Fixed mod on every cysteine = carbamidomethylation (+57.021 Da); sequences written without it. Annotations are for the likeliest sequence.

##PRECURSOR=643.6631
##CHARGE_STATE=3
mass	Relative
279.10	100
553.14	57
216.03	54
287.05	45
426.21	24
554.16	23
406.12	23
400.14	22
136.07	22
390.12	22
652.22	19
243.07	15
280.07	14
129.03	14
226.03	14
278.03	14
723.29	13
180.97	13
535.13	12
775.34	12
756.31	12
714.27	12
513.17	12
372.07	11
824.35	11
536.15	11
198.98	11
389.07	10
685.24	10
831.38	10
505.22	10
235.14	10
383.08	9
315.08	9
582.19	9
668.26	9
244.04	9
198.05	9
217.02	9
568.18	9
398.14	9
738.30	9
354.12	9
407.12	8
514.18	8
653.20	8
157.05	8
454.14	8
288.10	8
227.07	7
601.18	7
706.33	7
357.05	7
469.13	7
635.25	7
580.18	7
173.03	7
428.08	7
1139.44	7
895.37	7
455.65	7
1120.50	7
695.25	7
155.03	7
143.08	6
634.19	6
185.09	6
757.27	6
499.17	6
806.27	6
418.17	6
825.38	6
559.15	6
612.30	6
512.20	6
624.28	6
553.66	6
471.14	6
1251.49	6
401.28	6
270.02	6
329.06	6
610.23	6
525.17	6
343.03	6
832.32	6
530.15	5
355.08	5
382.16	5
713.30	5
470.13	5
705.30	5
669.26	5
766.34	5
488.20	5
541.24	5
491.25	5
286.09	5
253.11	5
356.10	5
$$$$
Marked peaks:
279.10 → y2
426.21 → y3
668.26 → y5
831.38 → y6
216.03 → b2
287.05 → b3
400.14 → b4
513.17 → b5
685.24 → b7
756.31 → b8
198.05 → b2-H2O
198.98 → b2-NH3
270.02 → b3-NH3
382.16 → b4-H2O
383.08 → b4-NH3
610.23 → b6-H2O
738.30 → b8-H2O
136.07 → imm(Y)
401.28 → b4 iso1
669.26 → y5 iso1
757.27 → b8 iso1
832.32 → y6 iso1
Candidates, best first: {"SQALIDGAATAVYNKFPY": 0.99}
Modified residues: none | Molecular formula: C89H133N21O27 | Calculated monoisotopic mass: 1927.9680 Da | Precursor mass error: -0.3 ppm | Explained intensity: 36% | Bonds covered: 10 of 17 | Source protein: Phycocyanin, alpha subunit (Tery_5048, Q10UW8) | Protein positions: 48-65 | Species: Trichodesmium erythraeum | Observed mass: 1927.967 Da | Termini: one end was not made by the enzyme | Order taken from the database: S1-Q2, D6-G7, A9-V12, N14-K15, P17-Y18

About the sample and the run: Material from Trichodesmium erythraeum IMS101 was analysed. Sample conditions: strain: IMS101. Cleavage enzyme: trypsin. Data acquired on Orbitrap Fusion. Fragment masses are of low resolution, good to about 0.5 m/z.